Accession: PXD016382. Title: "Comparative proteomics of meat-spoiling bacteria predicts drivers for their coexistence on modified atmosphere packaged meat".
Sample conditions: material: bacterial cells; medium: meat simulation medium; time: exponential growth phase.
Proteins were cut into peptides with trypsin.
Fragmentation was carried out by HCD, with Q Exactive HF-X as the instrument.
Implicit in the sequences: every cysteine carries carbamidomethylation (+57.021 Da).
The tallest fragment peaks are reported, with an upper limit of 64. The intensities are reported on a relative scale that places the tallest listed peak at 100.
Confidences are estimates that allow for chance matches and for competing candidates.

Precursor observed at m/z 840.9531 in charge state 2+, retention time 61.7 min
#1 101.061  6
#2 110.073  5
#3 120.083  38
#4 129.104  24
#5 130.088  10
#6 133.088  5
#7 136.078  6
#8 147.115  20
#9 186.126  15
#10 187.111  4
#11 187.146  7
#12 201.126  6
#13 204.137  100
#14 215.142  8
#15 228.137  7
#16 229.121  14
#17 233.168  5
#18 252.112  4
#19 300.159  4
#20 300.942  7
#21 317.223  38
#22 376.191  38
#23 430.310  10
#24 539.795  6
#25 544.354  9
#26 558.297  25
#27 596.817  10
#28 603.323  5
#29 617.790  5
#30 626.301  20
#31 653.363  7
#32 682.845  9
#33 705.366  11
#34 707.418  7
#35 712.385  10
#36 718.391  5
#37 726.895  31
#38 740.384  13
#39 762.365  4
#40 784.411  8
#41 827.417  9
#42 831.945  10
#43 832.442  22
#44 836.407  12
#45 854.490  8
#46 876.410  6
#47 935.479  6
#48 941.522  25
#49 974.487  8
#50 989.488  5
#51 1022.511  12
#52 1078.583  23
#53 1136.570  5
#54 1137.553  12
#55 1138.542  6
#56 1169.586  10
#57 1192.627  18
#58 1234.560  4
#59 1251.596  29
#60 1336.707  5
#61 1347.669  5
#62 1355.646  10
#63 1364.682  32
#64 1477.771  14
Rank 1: LDFLNHSFYNLIGK
Confidence: 0.99
Chemical formula: C80H117N19O21
Calculated mass: 1679.8671 Da
Matched intensity: 80%
Protein match: Glucose-6-phosphate isomerase (pgi, A0A2R8A240)
Position in protein: 92-105
Species: Carnobacterium divergens
Measured neutral mass: 1679.892 Da
Order not shown by the fragments: none
Explained peaks:
110.073  imm H
120.083  imm F
129.104  y1-H2O
130.088  y1-NH3
136.078  imm Y
147.115  y1
186.126  y2-H2O
187.111  y2-NH3
201.126  a2
204.137  y2
228.137  internal-LN
229.121  b2
252.112  internal-NH
317.223  y3
376.191  b3
430.310  y4
539.795  y9++
544.354  y5
596.817  y10++
603.323  b5
617.790  b10-NH3++
626.301  b10++
653.363  y11++
682.845  b11++
707.418  y6
712.385  a6
726.895  y12++
740.384  b6
784.411  y13++
827.417  b7
831.945  p-H2O++
832.442  p-NH3++
854.490  y7
941.522  y8
974.487  b8
1078.583  y9
1137.553  b9
1192.627  y10
1234.560  b10-NH3
1251.596  b10
1364.682  b11
1477.771  b12